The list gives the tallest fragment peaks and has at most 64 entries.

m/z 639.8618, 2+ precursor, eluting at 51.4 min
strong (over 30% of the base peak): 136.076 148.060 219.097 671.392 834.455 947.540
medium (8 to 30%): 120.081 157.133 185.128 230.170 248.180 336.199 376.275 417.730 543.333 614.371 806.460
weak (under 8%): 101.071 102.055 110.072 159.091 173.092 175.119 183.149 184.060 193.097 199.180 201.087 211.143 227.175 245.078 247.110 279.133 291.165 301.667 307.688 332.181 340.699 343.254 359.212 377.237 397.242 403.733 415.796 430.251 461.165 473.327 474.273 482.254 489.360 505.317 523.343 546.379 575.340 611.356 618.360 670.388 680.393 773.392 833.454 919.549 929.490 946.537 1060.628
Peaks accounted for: 148.060 -> y1 +E, 219.097 -> y2 +A, 332.181 -> y3 +L, 359.212 -> b1 +(+229.16)-E, 430.251 -> b2 +A, 543.333 -> b3 +L, 614.371 -> b4 +A, 671.392 -> b5 +G, 834.455 -> b6 +Y, 947.540 -> b7 +L, 1060.628 -> b8 +L, 201.087 -> y2-H2O, 806.460 -> a6, 919.549 -> a7, 157.133 -> int(AL-CO), 185.128 -> int(AL), 199.180 -> int(LL-CO), 227.175 -> int(LL), 102.055 -> imm(E), 136.076 -> imm(Y), 230.170 -> whole tag
Best match: (+229.16)-EALAGYLLAE, 99%
Mods: a TMT 6/10/11-plex tag on the N-terminus | Formula: C56[13C]4H96N11[15N]O18 | Theoretical neutral mass: 1277.7070 Da | Precursor mass error: +1.6 ppm | Matched intensity: 75% | Neutral mass: 1277.709 Da

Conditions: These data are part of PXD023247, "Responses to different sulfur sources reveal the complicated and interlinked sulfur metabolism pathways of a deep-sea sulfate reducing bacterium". Source species: Oceanidesulfovibrio marinus. Sample details: run type: fraction series; strain: CS1; material: cells. Digestion was done with trypsin. Which instrument and fragmentation? Q Exactive Plus and HCD.